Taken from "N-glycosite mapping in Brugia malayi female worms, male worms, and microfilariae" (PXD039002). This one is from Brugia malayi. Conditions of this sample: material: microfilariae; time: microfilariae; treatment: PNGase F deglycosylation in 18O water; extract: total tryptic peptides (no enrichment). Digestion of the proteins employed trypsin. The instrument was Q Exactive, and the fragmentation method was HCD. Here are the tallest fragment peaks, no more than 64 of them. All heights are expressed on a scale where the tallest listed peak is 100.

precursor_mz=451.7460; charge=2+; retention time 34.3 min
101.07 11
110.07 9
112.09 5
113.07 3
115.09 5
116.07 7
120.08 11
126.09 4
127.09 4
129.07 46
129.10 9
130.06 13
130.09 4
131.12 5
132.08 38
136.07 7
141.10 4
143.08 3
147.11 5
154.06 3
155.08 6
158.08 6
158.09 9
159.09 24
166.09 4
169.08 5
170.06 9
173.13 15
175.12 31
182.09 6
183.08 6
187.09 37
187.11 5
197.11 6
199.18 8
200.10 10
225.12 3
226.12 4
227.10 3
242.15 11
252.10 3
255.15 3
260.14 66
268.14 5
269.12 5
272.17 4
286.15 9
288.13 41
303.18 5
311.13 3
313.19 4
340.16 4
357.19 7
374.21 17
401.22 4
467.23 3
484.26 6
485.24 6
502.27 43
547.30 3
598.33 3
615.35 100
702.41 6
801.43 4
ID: TWIQAQR
Match confidence: 99%
Alternative assignments: n/a
Molecular formula: C40H63N13O11; Calculated mass: 901.4770 Da; Intensity explained: 55%; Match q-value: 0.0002; Order not fixed by the main ion series: none
Peak annotations:
  101.07 Q immonium
  112.09 R-NH3 immonium
  158.09 y1-NH3
  159.09 W immonium
  175.12 y1
  200.10 internal QA
  242.15 internal IQ
  260.14 a2
  286.15 y2-NH3
  288.13 b2
  303.18 y2
  313.19 internal IQA
  357.19 y3-NH3
  374.21 y3
  401.22 b3
  484.26 y4-H2O
  485.24 y4-NH3
  502.27 y4
  598.33 y5-NH3
  615.35 y5
  801.43 y6